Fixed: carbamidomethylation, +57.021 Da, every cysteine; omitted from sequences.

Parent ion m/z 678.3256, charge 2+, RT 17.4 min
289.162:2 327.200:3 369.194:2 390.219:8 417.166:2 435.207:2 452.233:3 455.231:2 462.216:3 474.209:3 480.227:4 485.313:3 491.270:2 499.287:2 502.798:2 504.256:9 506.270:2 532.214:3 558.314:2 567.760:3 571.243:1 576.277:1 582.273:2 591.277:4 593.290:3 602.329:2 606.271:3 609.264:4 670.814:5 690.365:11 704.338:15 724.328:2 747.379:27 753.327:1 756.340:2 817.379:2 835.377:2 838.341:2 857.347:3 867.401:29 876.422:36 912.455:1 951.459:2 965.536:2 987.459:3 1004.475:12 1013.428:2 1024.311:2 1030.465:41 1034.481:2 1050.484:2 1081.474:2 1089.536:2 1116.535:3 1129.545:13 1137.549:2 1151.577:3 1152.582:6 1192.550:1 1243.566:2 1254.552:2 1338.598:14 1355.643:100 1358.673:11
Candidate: FGFQEGSVSNQR
Confidence: high
Alternatives: n/a
Formula: C58H86N18O20
Calculated monoisotopic mass: 1354.6266 Da
Precursor error: +7.4 ppm
Matched intensity: 49%
Cleavages seen: 7 of 11
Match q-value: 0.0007
Observed mass: 1354.637 Da
Residues whose order the peaks leave open: F1-G2, S9-R12
Assignments:
* 504.256 = y4
* 690.365 = y6
* 747.379 = y7
* 876.422 = y8
* 1004.475 = y9
* 576.277 = y10^2
* 480.227 = b4
* 609.264 = b5
* 753.327 = b7
* 987.459 = y9-NH3
* 567.760 = y10-NH3^2
* 462.216 = b4-H2O
* 835.377 = b8-NH3
* 452.233 = a4
* 1355.643 = prec
Further peaks fit a co-eluting peptide: INVYYNEATGGR [z=2] - y3 289.162, y7 704.338, y8 867.401, y9 1030.465

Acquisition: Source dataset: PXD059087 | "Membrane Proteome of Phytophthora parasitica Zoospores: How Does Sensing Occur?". Sample origin: Phytophthora nicotianae. The sample: material: zoospore flagella membrane fraction; time: zoospore stage; medium: V8 liquid medium, then 2% water agar for 7 days, zoospores released in water; extract: membrane-enriched (Mem-PER), SDS-PAGE gel band in-gel tryptic digest. Enzymatic digestion was performed using trypsin. MS instrument: timsTOF Pro.